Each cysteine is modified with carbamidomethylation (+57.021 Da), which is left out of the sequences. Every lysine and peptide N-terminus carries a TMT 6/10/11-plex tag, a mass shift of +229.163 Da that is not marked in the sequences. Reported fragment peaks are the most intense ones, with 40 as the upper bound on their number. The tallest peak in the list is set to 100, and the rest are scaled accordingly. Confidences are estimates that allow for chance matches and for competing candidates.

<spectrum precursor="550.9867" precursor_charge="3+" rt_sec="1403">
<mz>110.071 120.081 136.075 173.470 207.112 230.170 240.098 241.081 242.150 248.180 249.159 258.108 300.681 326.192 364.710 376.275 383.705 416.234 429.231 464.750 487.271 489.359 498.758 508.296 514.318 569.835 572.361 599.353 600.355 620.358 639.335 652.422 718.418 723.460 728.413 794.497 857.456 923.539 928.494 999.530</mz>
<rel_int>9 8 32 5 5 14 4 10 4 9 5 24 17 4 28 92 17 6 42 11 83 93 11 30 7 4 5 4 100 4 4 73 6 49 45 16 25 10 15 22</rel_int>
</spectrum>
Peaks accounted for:
136.075 imm(Y)
230.170 tag ion
240.098 internal QE-18
242.150 internal IQ
258.108 internal QE
376.275 y1
416.234 b2
487.271 b3
489.359 y2
572.361 a4
600.355 b4
652.422 y3
723.460 y4
728.413 b5
794.497 y5
857.456 b6
923.539 y6
928.494 b7
999.530 b8
Matches: {"DAAIQEAAYLK": "near certain, 99%"}
Modifications: only the fixed ones | Formula: C69[13C]8H125N15[15N]2O22 | Theoretical neutral mass: 1649.9394 Da | Precursor mass error: -0.7 ppm | Explained intensity: 75% | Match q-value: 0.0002 | From protein: Putative cell fusion protein (CTHT_0014600, G0S1S1) | Position in protein: 779-789 | Observed mass: 1649.938 Da | Order not fixed by the main ion series: D1-A2

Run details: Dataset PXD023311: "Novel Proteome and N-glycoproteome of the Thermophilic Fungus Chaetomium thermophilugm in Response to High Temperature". organism=Thermochaetoides thermophila. Conditions of this sample: strain: CGMCC 3.17990; material: mycelium; medium: CCM medium; time: 3 days growth; temperature: 30, 50 and 55 °C mixed in one TMT set; fraction: 15. Protease for the digest: trypsin. Instrument: Q Exactive Plus, HCD.